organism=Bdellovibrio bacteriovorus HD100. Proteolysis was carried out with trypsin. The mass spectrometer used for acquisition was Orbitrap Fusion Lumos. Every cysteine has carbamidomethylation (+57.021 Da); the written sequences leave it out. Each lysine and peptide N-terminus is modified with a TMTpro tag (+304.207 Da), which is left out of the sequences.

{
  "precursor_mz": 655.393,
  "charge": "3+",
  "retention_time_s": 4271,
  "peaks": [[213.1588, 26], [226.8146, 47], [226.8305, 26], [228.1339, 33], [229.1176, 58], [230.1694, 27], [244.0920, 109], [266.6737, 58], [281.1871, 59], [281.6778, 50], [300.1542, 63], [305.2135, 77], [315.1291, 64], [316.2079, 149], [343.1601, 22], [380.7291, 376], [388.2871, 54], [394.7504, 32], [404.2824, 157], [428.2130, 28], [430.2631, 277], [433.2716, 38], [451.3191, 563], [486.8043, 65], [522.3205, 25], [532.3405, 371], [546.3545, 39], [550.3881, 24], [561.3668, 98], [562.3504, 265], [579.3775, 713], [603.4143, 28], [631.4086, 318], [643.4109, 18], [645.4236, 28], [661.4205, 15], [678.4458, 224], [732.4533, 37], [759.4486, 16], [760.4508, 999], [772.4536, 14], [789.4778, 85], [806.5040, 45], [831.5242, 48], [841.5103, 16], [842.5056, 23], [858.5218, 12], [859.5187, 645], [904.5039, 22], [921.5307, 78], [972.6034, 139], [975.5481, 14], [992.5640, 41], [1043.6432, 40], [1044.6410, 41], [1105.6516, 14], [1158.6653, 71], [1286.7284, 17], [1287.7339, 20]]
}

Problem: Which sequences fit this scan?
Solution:
- VQVEVLADQVQK, probability 99%

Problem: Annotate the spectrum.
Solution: 213.1588 is internal VL; 228.1339 is internal QV; 229.1176 is internal VE; 244.0920 is internal DQ; 281.6778 is y_2-NH3^2; 300.1542 is internal LAD; 305.2135 is intact tag; 315.1291 is internal ADQ; 343.1601 is internal DQV; 404.2824 is b_1; 428.2130 is internal LADQ; 451.3191 is y_1; 532.3405 is b_2; 561.3668 is y_2-H2O; 562.3504 is y_2-NH3; 579.3775 is y_2; 603.4143 is a_3; 631.4086 is b_3; 661.4205 is y_3-NH3; 678.4458 is y_3; 732.4533 is a_4; 760.4508 is b_4; 789.4778 is y_4-NH3; 806.5040 is y_4; 831.5242 is a_5; 841.5103 is b_5-H2O; 859.5187 is b_5; 904.5039 is y_5-NH3; 921.5307 is y_5; 972.6034 is b_6; 975.5481 is y_6-NH3; 992.5640 is y_6; 1043.6432 is b_7; 1044.6410 is b_7 isotope; 1105.6516 is y_7; 1158.6653 is b_8; 1286.7284 is b_9; 1287.7339 is b_9 isotope

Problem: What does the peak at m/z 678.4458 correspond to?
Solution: The m/z 678.4458 peak is y_3, meaning the last 3 residues (VQK), charge 1+.